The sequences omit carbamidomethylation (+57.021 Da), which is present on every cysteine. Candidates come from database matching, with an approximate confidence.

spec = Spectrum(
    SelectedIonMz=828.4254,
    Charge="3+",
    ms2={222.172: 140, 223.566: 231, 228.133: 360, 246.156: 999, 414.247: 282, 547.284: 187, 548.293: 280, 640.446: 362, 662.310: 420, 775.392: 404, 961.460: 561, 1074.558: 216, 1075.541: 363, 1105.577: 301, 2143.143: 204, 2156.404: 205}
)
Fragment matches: 246.156 [y2], 547.284 [y5], 662.310 [y6], 775.392 [y7], 961.460 [y9]
Peptide candidates:
1. YTAESVVKGFDLVIDALDSVDAR (0.90)
Elemental formula: C110H175N27O38
Calculated mass: 2482.2591 Da
Matched intensity: 47%
Bonds covered: 5 of 22
Protein's organism: Nitrososphaera viennensis
Precursor neutral mass: 2482.254 Da
Residues whose order the peaks leave open: Y1-I14, D15-A16, S19-D21, A22-R23

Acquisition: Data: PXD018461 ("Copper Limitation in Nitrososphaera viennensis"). Biological source: Nitrososphaera viennensis EN76. Experimental condition: strain: EN76; material: cells; treatment: copper limitation (TETA chelator); time: 13 days; extract: TRIzol protein extract. The peptides result from digestion with trypsin. The instrument was Q Exactive Plus. The software merged each recognised isotope cluster into one peak at charge 1.